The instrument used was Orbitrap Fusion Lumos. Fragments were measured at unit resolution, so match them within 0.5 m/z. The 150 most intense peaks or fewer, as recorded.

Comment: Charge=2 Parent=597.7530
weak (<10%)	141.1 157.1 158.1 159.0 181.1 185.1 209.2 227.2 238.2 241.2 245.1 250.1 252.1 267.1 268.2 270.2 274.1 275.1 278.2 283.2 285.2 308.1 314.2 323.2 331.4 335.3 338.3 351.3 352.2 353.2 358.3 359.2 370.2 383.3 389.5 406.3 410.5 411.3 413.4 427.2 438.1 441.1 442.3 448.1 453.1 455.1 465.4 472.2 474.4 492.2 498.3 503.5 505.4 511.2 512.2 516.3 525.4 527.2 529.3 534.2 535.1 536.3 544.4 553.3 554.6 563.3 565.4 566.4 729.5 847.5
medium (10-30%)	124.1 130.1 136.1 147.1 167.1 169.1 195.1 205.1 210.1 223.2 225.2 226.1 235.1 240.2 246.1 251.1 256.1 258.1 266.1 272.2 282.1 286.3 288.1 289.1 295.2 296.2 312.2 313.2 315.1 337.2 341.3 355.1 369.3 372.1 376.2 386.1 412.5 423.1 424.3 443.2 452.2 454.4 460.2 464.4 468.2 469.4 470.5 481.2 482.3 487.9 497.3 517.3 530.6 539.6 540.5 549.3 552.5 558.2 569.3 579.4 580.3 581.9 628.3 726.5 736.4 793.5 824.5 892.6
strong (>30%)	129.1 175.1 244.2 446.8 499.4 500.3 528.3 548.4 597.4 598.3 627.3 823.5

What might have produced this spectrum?
GM[+15.9949]S[+79.9663]PVVSEHR (0.99)

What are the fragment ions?
157.1 y1-H2O | 175.1 y1 | 205.1 b2 | 274.1 b3-H3PO4 | 312.2 y2 | 372.1 b3 | 446.8 y8-H3PO4^2 | 528.3 y4 | 529.3 y4 13C | 548.4 parent-H3PO4^2 | 627.3 y5 | 628.3 y5 13C | 726.5 y6 | 823.5 y7 | 824.5 y7 13C